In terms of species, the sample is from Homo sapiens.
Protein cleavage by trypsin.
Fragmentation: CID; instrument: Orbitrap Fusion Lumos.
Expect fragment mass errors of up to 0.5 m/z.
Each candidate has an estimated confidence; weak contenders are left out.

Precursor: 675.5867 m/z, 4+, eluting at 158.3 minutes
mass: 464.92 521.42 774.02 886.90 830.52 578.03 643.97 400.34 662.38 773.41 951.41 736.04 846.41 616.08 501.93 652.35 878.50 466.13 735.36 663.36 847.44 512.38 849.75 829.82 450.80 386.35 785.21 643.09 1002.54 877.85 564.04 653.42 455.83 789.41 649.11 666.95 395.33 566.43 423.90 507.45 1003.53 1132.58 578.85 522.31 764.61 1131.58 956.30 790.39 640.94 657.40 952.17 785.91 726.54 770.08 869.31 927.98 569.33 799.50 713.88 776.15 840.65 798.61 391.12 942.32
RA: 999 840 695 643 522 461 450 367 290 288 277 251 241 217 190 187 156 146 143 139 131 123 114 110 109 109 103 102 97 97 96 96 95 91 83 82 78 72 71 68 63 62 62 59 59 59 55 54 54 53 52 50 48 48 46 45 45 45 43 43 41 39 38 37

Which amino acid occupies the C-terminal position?
It is arginine (R).

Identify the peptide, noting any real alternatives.
[TMT6plex]-YPGDHELLWEVEGVGHWYQR [0.99]

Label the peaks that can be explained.
b6++ 464.92; b7++ 521.42; y14++ 886.90; b8++ 578.03; b5++ 400.34; b4 662.38; y12++ 773.41; y15++ 951.41; y6 846.41; y10++ 616.08; y8++ 501.93; y4 652.35; b10++ 735.36; b4 iso1 663.36; y6 iso1 847.44; b12++ 849.75; y13++ 829.82; b11++ 785.21; y8 1002.54; y4 iso1 653.42; y5 789.41; y5++ 395.33; y9++ 566.43; y6++ 423.90; y8 iso1 1003.53; y9 1131.58; y5 iso1 790.39; b5 799.50

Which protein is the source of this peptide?
Soluble lamin-associated protein of 75 kDa (FAM169A, Q9Y6X4), residues 232 to 251.

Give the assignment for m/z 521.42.
mz=521.42; ion=b7++; description=the first 7 residues (YPGDHEL), charge 2+